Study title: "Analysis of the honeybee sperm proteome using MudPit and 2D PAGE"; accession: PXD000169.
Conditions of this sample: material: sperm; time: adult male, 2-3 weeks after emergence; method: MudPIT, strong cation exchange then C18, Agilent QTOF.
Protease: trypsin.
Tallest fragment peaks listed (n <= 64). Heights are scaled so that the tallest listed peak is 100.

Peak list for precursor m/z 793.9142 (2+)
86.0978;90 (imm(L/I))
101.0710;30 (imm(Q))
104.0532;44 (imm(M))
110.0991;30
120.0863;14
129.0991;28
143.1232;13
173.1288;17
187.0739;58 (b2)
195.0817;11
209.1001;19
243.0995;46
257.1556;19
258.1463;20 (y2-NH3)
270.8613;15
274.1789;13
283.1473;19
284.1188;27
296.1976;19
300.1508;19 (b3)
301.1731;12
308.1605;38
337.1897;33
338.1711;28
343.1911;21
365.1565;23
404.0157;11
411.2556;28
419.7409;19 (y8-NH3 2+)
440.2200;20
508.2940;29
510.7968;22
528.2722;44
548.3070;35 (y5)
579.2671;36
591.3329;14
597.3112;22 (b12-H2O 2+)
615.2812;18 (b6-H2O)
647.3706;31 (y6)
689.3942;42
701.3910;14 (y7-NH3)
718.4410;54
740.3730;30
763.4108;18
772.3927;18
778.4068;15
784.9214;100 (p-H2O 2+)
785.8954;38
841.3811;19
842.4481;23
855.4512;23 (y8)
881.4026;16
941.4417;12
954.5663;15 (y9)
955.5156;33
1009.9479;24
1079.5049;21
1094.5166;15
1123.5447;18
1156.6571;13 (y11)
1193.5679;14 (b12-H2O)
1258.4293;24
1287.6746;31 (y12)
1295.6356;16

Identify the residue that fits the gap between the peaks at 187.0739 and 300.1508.
gap=113.0769; residue=leucine or isoleucine (L/I); residue mass=113.0841

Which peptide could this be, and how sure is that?
EGLMTTVHAVTATQK
Confidence: confident, 99%

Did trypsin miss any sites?
None were missed.

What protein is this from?
Glyceraldehyde-3-phosphate dehydrogenase (410122, A0A088AHC8), residues 169 to 183.

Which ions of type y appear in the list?
y5, y6, y8, y9, y11 and y12.

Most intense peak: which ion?
What appears at m/z 784.9214 is p-H2O 2+, namely the whole peptide after loss of water.